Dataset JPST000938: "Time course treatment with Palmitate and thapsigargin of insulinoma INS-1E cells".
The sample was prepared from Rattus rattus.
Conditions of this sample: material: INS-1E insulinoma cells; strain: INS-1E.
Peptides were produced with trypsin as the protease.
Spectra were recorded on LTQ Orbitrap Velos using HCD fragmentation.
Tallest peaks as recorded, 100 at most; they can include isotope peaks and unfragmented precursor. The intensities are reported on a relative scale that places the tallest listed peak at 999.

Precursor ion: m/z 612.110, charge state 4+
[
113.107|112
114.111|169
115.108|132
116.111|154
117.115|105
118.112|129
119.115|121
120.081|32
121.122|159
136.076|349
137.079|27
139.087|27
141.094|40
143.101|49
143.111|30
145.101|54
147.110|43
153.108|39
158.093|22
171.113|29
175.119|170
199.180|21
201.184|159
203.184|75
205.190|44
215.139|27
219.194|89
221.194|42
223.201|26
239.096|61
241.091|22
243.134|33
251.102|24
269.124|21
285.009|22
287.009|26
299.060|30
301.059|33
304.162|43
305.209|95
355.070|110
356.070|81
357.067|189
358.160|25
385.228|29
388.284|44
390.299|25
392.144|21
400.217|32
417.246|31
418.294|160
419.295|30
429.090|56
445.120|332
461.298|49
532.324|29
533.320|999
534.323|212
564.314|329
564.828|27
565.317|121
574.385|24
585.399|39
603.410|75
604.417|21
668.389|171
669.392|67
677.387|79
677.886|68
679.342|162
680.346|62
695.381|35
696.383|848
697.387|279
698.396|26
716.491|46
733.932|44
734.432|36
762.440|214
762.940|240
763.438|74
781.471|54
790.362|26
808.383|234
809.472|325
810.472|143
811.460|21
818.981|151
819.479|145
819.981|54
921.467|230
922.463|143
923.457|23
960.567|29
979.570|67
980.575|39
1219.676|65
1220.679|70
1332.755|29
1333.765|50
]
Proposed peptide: [iTRAQ8plex]-LDYILGLK[iTRAQ8plex]IEDFLER
Confidence in the match: 0.99
Formula: C100[13C]14H185N25[15N]2O31 | Theoretical neutral mass: 2444.4140 Da | Order taken from the database: none
Fragment matches:
reporter: 113.107
reporter: 114.111
reporter: 115.108
reporter: 116.111
reporter: 117.115
reporter: 118.112
reporter: 119.115
reporter: 121.122
imm. Y: 136.076
imm. Y M+1: 137.079
y1-17: 158.093
int. LG: 171.113
y1: 175.119
int. IE-28: 215.139
int. IE: 243.134
y2: 304.162
tag ion: 305.209
int. IED: 358.160
a1: 390.299
int. EDF: 392.144
y3-17: 400.217
y3: 417.246
b1: 418.294
b1 M+1: 419.295
b2: 533.320
b2 M+1: 534.323
y4: 564.314
y4 M+1: 565.317
int. GLK[iTRAQ8plex]: 603.410
int. GLK[iTRAQ8plex] M+1: 604.417
a3: 668.389
a3 M+1: 669.392
y8^2: 677.387
y8^2 M+1: 677.886
y5: 679.342
y5 M+1: 680.346
b3: 696.383
b3 M+1: 697.387
b3 M+2: 698.396
int. LGLK[iTRAQ8plex]: 716.491
y9^2: 733.932
y9^2 M+1: 734.432
y10^2: 762.440
y10^2 M+1: 762.940
y10^2 M+2: 763.438
a4: 781.471
y6: 808.383
b4: 809.472
b4 M+1: 810.472
y11^2: 818.981
y11^2 M+1: 819.479
y11^2 M+2: 819.981
y7: 921.467
y7 M+1: 922.463
y7 M+2: 923.457
b6: 979.570
b6 M+1: 980.575